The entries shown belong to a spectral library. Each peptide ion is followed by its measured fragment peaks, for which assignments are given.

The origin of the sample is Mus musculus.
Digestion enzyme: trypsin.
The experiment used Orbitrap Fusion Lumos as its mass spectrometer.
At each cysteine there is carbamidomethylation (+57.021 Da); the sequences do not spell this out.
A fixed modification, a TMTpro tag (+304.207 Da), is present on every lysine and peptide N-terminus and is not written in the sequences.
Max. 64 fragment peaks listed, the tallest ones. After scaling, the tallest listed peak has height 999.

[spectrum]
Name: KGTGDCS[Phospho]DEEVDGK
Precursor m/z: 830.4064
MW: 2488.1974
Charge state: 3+
m/z,intensidade,atribuição
112.050,99,
136.061,214,
138.055,75,
152.056,399,
173.149,58,
175.119,182,
181.587,136,
216.088,62,
230.170,498,
232.176,88,
248.193,84,
259.092,69,
272.171,200,
288.203,154,
305.214,323,intact tag
312.049,127,
323.225,74,
348.257,54,
369.261,66,b1²⁺
388.287,165,
451.320,328,y1
508.341,670,y2
548.371,104,
623.367,403,y3
648.846,95,b7-H3PO4²⁺
679.345,72,
705.385,55,
722.436,186,y4
732.421,58,
735.896,318,
737.377,73,
737.515,101,b1
750.386,58,
759.390,58,
770.879,113,b9-H3PO4²⁺
781.401,411,
786.890,57,
790.406,128,
835.401,133,b10-H3PO4²⁺
851.478,96,y5
910.509,51,
912.516,74,
942.448,143,b12-H3PO4²⁺
948.495,74,
962.507,77,y6-H2O
980.520,111,y6
1067.632,588,b5
1071.534,72,
1233.591,61,
1314.668,86,
1402.651,63,
1406.672,190,
1411.713,235,b8-H3PO4
1429.725,201,
2140.073,95,
2143.089,288,
2216.084,204,
2234.100,999,
2249.083,67,
2252.112,138,
2299.212,238,
2372.215,85,
2390.220,337,
2408.231,97,
Assignment confidence: confident, 98%